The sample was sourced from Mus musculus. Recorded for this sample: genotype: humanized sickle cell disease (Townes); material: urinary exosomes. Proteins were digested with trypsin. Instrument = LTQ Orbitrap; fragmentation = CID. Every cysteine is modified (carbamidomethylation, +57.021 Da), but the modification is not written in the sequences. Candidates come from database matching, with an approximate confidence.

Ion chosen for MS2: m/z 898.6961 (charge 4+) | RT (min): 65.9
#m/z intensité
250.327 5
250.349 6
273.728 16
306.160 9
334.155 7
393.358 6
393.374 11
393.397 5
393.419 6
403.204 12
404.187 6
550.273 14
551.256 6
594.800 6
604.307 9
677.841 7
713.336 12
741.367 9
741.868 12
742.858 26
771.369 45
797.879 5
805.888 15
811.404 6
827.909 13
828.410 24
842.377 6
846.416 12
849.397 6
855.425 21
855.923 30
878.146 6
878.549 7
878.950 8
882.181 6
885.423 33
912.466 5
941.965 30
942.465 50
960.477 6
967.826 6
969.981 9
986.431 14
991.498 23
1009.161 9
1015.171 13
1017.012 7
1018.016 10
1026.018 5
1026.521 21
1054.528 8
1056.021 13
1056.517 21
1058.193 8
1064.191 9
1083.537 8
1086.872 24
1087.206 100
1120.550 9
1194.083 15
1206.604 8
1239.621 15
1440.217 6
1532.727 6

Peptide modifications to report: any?
No, there is none to report.

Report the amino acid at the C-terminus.
Arginine [R].

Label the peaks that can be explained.
403.204 (y_4+); 550.273 (y_5+); 713.336 (y_6+); 842.377 (y_7+); 986.431 (y_9+); 742.858 (y_14++); 771.369 (y_15++); 827.909 (y_16++); 885.423 (y_17++); 941.965 (y_18++); 991.498 (y_19++); 1056.021 (y_20++); 1015.171 (y_28+++); 1086.872 (y_30+++); 334.155 (b_2+); 849.397 (b_7+); 1206.604 (b_10+); 741.367 (b_12++); 805.888 (b_13++); 855.425 (b_14++); 1026.018 (b_17++); 1054.528 (b_18++); 1239.621 (b_22++); 1440.217 (b_26++); 960.477 (b_26+++); 594.800 (b_10-H2O++); 846.416 (b_14-H2O++); 1017.012 (b_17-H2O++); 306.160 (a_2+); 741.868 (b_12++ iso1); 828.410 (y_16++ iso1); 855.923 (b_14++ iso1); 942.465 (y_18++ iso1); 1056.517 (y_20++ iso1)

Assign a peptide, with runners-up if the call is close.
WFSQGSRPFIFQEVIDLGGEAIKGSEYFGNGR (confidence 99%)

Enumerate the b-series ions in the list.
b2, b7, b10, b12, b13, b14, b17, b18, b22 and b26.